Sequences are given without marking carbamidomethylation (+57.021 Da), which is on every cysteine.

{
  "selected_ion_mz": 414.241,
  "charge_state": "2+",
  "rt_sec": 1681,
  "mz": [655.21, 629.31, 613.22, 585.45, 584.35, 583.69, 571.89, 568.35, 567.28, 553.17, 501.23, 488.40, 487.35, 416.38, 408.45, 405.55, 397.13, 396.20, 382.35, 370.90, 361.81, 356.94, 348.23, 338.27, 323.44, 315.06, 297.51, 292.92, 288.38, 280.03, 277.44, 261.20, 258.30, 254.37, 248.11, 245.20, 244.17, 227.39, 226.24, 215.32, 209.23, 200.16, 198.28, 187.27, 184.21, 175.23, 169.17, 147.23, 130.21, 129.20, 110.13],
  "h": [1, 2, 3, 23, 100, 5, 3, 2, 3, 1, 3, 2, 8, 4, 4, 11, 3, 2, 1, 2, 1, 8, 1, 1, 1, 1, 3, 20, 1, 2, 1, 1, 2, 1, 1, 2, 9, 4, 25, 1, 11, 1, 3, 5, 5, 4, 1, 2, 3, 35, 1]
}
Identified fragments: 175.23 y1 +R, 416.38 y3 +QI, 487.35 y4 +A, 584.35 y5 +P, 292.92 y5^2+, 356.94 y6^2+ +K, 244.17 b2 +DK, 567.28 y5-NH3, 226.24 b2-H2O, 405.55 p-H2O^2+, 488.40 y4 isotope, 585.45 y5 isotope
Best candidate: DKPAQIR (90%) or SVGRPSPK (5%)
Mods: none; Order not shown by the fragments: Q5-I6

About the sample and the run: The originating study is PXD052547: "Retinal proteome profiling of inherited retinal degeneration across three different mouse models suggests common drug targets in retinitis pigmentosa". Species of origin: Mus musculus. The proteins underwent trypsin digestion. Acquired on Orbitrap Fusion Lumos with HCD. MS2 resolution: low (0.5 m/z tolerance).